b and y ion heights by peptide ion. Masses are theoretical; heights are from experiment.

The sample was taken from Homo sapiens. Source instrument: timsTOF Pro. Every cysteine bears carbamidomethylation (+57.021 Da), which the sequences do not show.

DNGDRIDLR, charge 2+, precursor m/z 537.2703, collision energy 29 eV
288.203 59 <y2>
403.230 76 <y3>
516.314 100 <y4>
558.227 49 <b5>
671.311 17 <b6>
786.338 79 <b7>
899.422 48 <b8>

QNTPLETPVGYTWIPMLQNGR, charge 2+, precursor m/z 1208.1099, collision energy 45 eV
344.156 41 <b3>
474.242 63 <y4>
554.293 29 <b5>
587.326 30 <y5>
683.336 18 <b6>
784.384 60 <b7>
815.419 100 <y7>
928.503 21 <y8>
980.505 29 <b9>
1037.526 64 <b10>
1114.583 18 <y9>
1215.630 11 <y10>
1301.637 26 <b12>

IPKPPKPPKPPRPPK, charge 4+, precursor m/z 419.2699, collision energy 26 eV
244.166 86 <y2>
341.218 18 <y3>
346.216 83 <y6^2>
497.319 17 <y4>
507.316 90 <y9^2>
594.372 54 <y5>
619.890 100 <y11^2>
668.417 86 <y12^2>
691.425 100 <y6>
819.520 43 <y7>
916.573 59 <y8>
1013.625 34 <y9>
1141.720 39 <y10>

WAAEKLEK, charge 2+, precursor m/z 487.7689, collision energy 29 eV
258.124 58 <b2>
329.161 46 <b3>
389.239 89 <y3>
517.334 38 <y4>
646.377 100 <y5>
717.414 47 <y6>
788.451 35 <y7>
828.425 27 <b7>

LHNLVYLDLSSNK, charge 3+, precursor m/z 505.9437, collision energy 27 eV
348.188 64 <y3>
365.193 47 <b3>
435.220 53 <y4>
478.277 55 <b4>
548.304 17 <y5>
577.346 57 <b5>
663.331 100 <y6>
740.409 43 <b6>
776.415 37 <y7>
939.478 73 <y8>
968.520 17 <b8>

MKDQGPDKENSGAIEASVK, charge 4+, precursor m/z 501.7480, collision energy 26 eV
260.143 25 <b2>
333.213 37 <y3>
375.170 57 <b3>
404.250 66 <y4>
503.228 28 <b4>
515.237 47 <b9^2>
533.293 100 <y5>
560.250 22 <b5>
572.259 60 <b10^2>
646.377 34 <y6>
657.302 13 <b6>
679.804 38 <b13^2>
717.414 34 <y7>
722.868 43 <y14^2>
751.378 14 <y15^2>
772.329 26 <b7>
774.436 42 <y8>

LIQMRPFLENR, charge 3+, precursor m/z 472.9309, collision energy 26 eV
227.175 38 <b2>
289.162 49 <y2>
388.208 100 <y6^2>
418.204 56 <y3>
466.259 76 <y7^2>
531.779 37 <y8^2>
595.809 57 <y9^2>
652.351 68 <y10^2>
775.410 58 <y6>

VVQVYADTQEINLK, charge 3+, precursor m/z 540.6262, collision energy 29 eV
327.203 63 <b3>
374.240 53 <y3>
426.271 100 <b4>
487.324 38 <y4>
589.334 38 <b5>
616.366 49 <y5>
660.372 56 <b6>
744.425 49 <y6>
775.398 28 <b7>
845.473 35 <y7>
960.500 24 <y8>
1031.537 14 <y9>